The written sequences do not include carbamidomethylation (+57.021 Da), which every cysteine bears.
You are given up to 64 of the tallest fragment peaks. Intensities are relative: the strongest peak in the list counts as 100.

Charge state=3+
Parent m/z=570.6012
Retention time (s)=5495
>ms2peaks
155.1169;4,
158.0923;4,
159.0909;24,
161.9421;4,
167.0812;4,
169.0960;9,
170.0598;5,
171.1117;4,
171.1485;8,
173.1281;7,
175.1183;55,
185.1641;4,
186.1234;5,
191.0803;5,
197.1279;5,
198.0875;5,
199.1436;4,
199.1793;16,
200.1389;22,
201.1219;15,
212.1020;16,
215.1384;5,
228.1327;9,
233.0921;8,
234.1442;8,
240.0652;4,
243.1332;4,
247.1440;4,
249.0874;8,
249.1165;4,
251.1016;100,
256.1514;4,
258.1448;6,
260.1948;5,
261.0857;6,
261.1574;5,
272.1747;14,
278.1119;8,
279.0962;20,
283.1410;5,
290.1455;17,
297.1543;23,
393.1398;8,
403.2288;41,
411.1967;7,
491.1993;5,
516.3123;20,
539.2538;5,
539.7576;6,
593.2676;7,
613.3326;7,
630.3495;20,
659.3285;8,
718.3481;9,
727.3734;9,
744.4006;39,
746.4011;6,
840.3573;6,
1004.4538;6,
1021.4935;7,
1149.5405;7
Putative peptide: DYNPAQNYNNLLDR (99%)
Modified residues: none; Formula: C73H108N22O26; Calculated monoisotopic mass: 1708.7805 Da; Mass error: +0.7 ppm; Intensity explained: 64%; Cleavages seen: 9 of 13; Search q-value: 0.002; Neutral mass: 1708.782 Da
Peak labels: y1-17 = 158.0923; internal PA = 169.0960; y1 = 175.1183; internal NL-28 = 200.1389; internal NP = 212.1020; internal NL = 228.1327; a2 = 251.1016; b2-18 = 261.0857; internal YN = 278.1119; b2 = 279.0962; internal NPA = 283.1410; y2 = 290.1455; internal PAQ = 297.1543; b3 = 393.1398; y3 = 403.2288; internal NPAQ = 411.1967; y4 = 516.3123; y5-17 = 613.3326; y5 = 630.3495; y11^2+ = 659.3285; y6-17 = 727.3734; y6 = 744.4006; y8 = 1021.4935

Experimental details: Cleavage enzyme: trypsin. The data come from Q Exactive.